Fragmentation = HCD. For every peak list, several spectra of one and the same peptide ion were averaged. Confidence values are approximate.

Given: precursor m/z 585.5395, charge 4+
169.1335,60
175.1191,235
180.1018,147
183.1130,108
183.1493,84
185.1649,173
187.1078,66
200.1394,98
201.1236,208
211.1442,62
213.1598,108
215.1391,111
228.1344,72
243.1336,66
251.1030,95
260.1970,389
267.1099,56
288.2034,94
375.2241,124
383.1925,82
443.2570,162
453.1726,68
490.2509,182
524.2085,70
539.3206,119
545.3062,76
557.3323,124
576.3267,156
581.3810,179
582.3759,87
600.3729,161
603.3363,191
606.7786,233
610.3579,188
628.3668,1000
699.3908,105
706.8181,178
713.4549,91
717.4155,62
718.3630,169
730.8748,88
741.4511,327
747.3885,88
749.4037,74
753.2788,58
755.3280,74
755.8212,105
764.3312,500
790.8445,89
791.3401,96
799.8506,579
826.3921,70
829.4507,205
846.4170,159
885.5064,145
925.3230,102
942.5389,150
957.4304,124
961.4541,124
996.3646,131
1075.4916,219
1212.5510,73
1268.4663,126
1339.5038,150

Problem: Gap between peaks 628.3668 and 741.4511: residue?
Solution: The gap equals 113.0843 and corresponds to leucine or isoleucine (L/I), which has a residue mass of 113.0841.

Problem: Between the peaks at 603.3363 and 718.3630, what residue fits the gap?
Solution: The peaks are 115.0267 apart, matching aspartate (D) with residue mass 115.0269.

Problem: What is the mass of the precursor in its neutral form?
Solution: A neutral mass of 2338.129 Da follows from (m/z − 1.00728) × 4.

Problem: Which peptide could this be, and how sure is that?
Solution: KVLESAIAN[Deamidated]AEHNDGADIDDLK, 99%

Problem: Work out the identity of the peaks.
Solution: [(185.16, "internal VL-CO"), (211.14, "b2-NH3"), (213.16, "internal VL"), (215.14, "internal LE-CO"), (243.13, "internal LE"), (260.20, "y2"), (267.11, "internal EH"), (375.22, "y3"), (453.17, "internal N[Deamidated]AEH"), (490.25, "y4"), (539.32, "b5-H2O"), (557.33, "b5"), (600.37, "a6"), (603.34, "y5"), (606.78, "y11^2+"), (610.36, "b6-H2O"), (628.37, "b6"), (706.82, "y13^2+"), (713.45, "a7"), (718.36, "y6"), (741.45, "b7"), (755.33, "y14-H2O^2+"), (755.82, "y14-NH3^2+"), (764.33, "y14^2+"), (790.84, "y15-H2O^2+"), (791.34, "y15-NH3^2+"), (799.85, "y15^2+"), (846.42, "y8"), (961.45, "y9"), (1075.49, "y10"), (1212.55, "y11")]

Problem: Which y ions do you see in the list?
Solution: y2, y3, y4, y5, y6, y8, y9, y10, y11, y13, y14 and y15.

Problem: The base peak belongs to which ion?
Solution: Ion b6 is the peak at m/z 628.3668: the first 6 residues (KVLESA), charge 1+.

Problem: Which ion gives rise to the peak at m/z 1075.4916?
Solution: Peak at m/z 1075.4916, assigned y10: the last 10 residues (NDGADIDDLK), charge 1+.

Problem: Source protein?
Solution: Large ribosomal subunit protein uL22 (rplV, P61175), residues 49 to 70.